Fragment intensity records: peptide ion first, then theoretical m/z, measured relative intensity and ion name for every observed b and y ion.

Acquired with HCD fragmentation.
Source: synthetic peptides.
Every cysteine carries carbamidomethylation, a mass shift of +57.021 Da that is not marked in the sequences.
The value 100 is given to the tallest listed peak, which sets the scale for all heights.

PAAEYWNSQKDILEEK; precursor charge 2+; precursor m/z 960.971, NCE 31
147.113 -- 19 y1 / 169.097 -- 57 b2 /
240.134 -- 81 b3 / 276.155 -- 47 y2 /
369.177 -- 100 b4 / 405.198 -- 37 y3 /
518.282 -- 43 y4 / 532.240 -- 54 b5 /
602.314 -- 2 y10²⁺ / 631.366 -- 32 y5 /
645.791 -- 24 b11²⁺ / 695.354 -- 7 y11²⁺ /
702.333 -- 5 b12²⁺ / 718.320 -- 21 b6 /
746.393 -- 22 y6 / 758.875 -- 1 b13²⁺ /
776.886 -- 13 y12²⁺ / 823.396 -- 3 b14²⁺ /
832.362 -- 14 b7 / 841.407 -- 7 y13²⁺ /
874.488 -- 17 y7 / 876.926 -- 17 y14²⁺ /
887.918 -- 4 b15²⁺ / 912.444 -- 10 y15²⁺ /
919.394 -- 7 b8 / 1002.547 -- 7 y8 /
1047.453 -- 5 b9 / 1089.579 -- 24 y9 /
1175.548 -- 3 b10 / 1203.622 -- 34 y10 /
1290.575 -- 15 b11 / 1389.701 -- 34 y11 /
1403.659 -- 10 b12 / 1516.743 -- 6 b13 /
1552.764 -- 16 y12 / 1645.786 -- 5 b14 /
1681.807 -- 3 y13 / 1752.844 -- 1 y14

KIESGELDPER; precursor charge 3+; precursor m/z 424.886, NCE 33
175.119 -- 33 y1 / 201.111 -- 13 y3²⁺ /
242.186 -- 1 b2 / 304.162 -- 12 y2 /
371.229 -- 4 b3 / 401.214 -- 100 y3 /
458.261 -- 1 b4 / 515.282 -- 8 b5 /
516.241 -- 17 y4 / 629.325 -- 5 y5 /
644.325 -- 26 b6 / 757.409 -- 3 b7

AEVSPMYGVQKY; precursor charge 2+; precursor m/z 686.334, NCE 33
182.081 -- 4 y1 / 201.087 -- 100 b2 /
300.155 -- 19 b3 / 310.176 -- 18 y2 /
387.187 -- 11 b4 / 438.235 -- 10 y3 /
484.240 -- 2 b5 / 493.244 -- 26 y8²⁺ /
536.760 -- 4 y9²⁺ / 537.303 -- 4 y4 /
594.325 -- 18 y5 / 757.388 -- 22 y6 /
835.365 -- 1 b8 / 888.428 -- 10 y7 /
985.481 -- 50 y8 / 1072.513 -- 27 y9 /
1171.582 -- 7 y10

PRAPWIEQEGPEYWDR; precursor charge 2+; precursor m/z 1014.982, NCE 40
175.119 -- 100 y1 / 254.161 -- 76 b2 /
290.146 -- 10 y2 / 325.198 -- 17 b3 /
476.225 -- 10 y3 / 608.330 -- 11 b5 /
639.289 -- 31 y4 / 721.414 -- 11 b6 /
850.457 -- 22 b7 / 922.405 -- 51 y7 /
978.516 -- 6 b8 / 1051.448 -- 10 y8 /
1107.558 -- 14 b9 / 1164.580 -- 13 b10 /
1179.506 -- 18 y9 / 1308.549 -- 23 y10 /
1390.675 -- 17 b12 / 1421.633 -- 15 y11 /
1607.713 -- 6 y12 / 1704.765 -- 16 y13 /
1775.802 -- 7 y14

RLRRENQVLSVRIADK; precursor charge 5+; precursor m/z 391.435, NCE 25
147.113 -- 100 y1 / 237.817 -- 18 b5³⁺ /
262.140 -- 6 y2 / 275.832 -- 15 b6³⁺ /
318.518 -- 39 b7³⁺ / 333.177 -- 9 y3 /
351.219 -- 12 y6²⁺ / 351.541 -- 36 b8³⁺ /
376.896 -- 9 y10³⁺ / 389.235 -- 45 b9³⁺ /
394.735 -- 67 y7²⁺ / 413.244 -- 39 b6²⁺ /
418.246 -- 61 b10³⁺ / 446.261 -- 12 y4 /
451.277 -- 82 y8²⁺ / 477.273 -- 15 b7²⁺ /
500.811 -- 24 y9²⁺ / 583.349 -- 12 b9²⁺ /
602.362 -- 9 y5

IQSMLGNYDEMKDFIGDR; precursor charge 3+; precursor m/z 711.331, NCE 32
175.119 -- 31 y1 / 242.150 -- 63 b2 /
290.146 -- 3 y2 / 329.182 -- 18 b3 /
347.167 -- 27 y3 / 425.725 -- 3 y7²⁺ /
460.251 -- 13 y4 / 491.245 -- 5 y8²⁺ /
555.766 -- 3 y9²⁺ / 607.320 -- 39 y5 /
613.280 -- 9 y10²⁺ / 694.811 -- 18 y11²⁺ /
722.347 -- 41 y6 / 751.833 -- 17 y12²⁺ /
780.343 -- 89 y13²⁺ / 836.871 -- 75 b14²⁺ /
850.442 -- 26 y7 / 902.406 -- 27 y15²⁺ /
945.922 -- 100 y16²⁺ / 981.482 -- 22 y8 /
1009.951 -- 5 y17²⁺ / 1110.525 -- 20 y9 /
1225.552 -- 30 y10 / 1388.615 -- 17 y11 /
1502.658 -- 5 y12 / 1559.679 -- 19 y13 /
1672.764 -- 3 y14

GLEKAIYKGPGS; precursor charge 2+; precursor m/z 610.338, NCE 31
171.113 -- 45 b2 / 260.124 -- 42 y3 /
300.155 -- 13 b3 / 317.146 -- 61 y4 /
428.250 -- 9 b4 / 445.241 -- 49 y5 /
460.764 -- 59 y9²⁺ / 499.287 -- 57 b5 /
525.285 -- 36 y10²⁺ / 581.827 -- 7 y11²⁺ /
608.304 -- 72 y6 / 612.372 -- 32 b6 /
721.388 -- 62 y7 / 775.435 -- 21 b7 /
792.425 -- 100 y8 / 903.530 -- 10 b8 /
920.520 -- 30 y9 / 960.551 -- 21 b9 /
1049.563 -- 13 y10

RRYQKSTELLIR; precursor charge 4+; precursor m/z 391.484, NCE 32
157.108 -- 3 b2²⁺ / 175.119 -- 53 y1 /
201.147 -- 3 y3²⁺ / 238.640 -- 1 b3²⁺ /
288.203 -- 67 y2 / 302.669 -- 15 b4²⁺ /
313.210 -- 1 b2 / 350.521 -- 2 b8³⁺ /
366.717 -- 10 b5²⁺ / 401.287 -- 100 y3 /
410.233 -- 3 b6²⁺ / 460.757 -- 9 b7²⁺ /
476.273 -- 3 b3 / 514.371 -- 38 y4 /
525.278 -- 67 b8²⁺ / 581.820 -- 14 b9²⁺ /
604.331 -- 5 b4 / 643.414 -- 8 y5

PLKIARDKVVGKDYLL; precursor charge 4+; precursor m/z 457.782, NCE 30
132.102 -- 100 y1 / 211.144 -- 28 b2 /
245.186 -- 9 y2 / 308.199 -- 3 b8³⁺ /
339.239 -- 7 b3 / 340.234 -- 3 b6²⁺ /
341.222 -- 13 b9³⁺ / 374.245 -- 15 b10³⁺ /
397.748 -- 9 b7²⁺ / 435.950 -- 3 b12³⁺ /
452.323 -- 4 b4 / 461.795 -- 22 b8²⁺ /
474.293 -- 21 b13³⁺ / 511.329 -- 24 b9²⁺ /
528.647 -- 62 b14³⁺ / 539.994 -- 10 y14³⁺ /
560.864 -- 10 b10²⁺ / 566.342 -- 34 b15³⁺ /
577.689 -- 4 y15³⁺ / 589.374 -- 3 b11²⁺ /
653.422 -- 18 b12²⁺ / 688.898 -- 10 y12²⁺ /
708.393 -- 13 y6 / 710.935 -- 21 b13²⁺ /
745.440 -- 9 y13²⁺ / 792.467 -- 7 b14²⁺ /
794.488 -- 4 b7 / 807.461 -- 6 y7 /
809.488 -- 4 y14²⁺ / 922.583 -- 3 b8

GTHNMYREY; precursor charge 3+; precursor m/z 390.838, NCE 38
159.076 -- 63 b2 / 182.081 -- 49 y1 /
296.135 -- 32 b3 / 410.178 -- 22 b4 /
467.225 -- 100 y3 / 630.288 -- 80 y4 /
761.329 -- 15 y5 / 875.372 -- 26 y6

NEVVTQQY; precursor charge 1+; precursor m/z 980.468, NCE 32
182.081 -- 8 y1 / 244.093 -- 74 b2 /
310.140 -- 22 y2 / 343.161 -- 100 b3 /
438.198 -- 3 y3 / 442.230 -- 19 b4 /
539.246 -- 4 y4 / 543.277 -- 6 b5 /
671.336 -- 2 b6 / 799.394 -- 2 b7